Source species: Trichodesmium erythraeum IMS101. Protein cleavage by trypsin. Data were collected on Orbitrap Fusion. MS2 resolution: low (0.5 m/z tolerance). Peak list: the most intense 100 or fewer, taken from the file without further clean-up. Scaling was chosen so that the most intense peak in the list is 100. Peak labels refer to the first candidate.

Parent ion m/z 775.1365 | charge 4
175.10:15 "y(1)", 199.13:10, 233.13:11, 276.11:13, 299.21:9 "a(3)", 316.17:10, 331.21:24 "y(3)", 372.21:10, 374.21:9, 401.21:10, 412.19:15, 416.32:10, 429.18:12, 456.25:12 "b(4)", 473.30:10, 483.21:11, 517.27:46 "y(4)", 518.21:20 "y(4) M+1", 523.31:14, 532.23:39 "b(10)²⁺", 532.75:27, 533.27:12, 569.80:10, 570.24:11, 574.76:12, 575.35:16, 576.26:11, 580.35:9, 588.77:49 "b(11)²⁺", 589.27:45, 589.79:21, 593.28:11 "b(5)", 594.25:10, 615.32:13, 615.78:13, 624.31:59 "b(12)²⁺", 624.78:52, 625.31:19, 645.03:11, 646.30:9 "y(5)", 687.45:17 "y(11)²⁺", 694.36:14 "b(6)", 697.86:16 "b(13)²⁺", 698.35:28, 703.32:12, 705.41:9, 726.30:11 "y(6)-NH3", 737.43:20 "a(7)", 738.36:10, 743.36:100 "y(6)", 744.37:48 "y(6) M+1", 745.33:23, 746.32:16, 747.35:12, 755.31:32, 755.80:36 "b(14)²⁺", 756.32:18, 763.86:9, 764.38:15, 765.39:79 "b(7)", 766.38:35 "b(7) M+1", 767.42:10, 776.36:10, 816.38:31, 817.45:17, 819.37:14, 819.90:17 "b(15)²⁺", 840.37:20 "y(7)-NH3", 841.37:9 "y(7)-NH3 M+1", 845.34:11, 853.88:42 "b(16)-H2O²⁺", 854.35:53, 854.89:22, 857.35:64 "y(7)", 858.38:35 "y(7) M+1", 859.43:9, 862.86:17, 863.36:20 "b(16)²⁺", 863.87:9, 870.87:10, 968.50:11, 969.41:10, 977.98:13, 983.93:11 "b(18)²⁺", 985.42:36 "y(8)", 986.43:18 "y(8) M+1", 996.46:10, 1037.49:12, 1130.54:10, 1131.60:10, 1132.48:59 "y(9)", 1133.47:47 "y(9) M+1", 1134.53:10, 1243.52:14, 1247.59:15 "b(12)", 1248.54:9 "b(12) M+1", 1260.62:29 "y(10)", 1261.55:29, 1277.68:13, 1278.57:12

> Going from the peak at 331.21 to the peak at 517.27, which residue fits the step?
That is a gap of 186.06, so it matches tryptophan (W) (residue mass 186.08).

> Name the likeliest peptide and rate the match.
LRGEHTAPSNLAFDQSLQFQNPEWGVR (high)

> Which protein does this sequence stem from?
SAM-dependent methyltransferase (Tery_4757, Q10VL3), residues 147 to 173.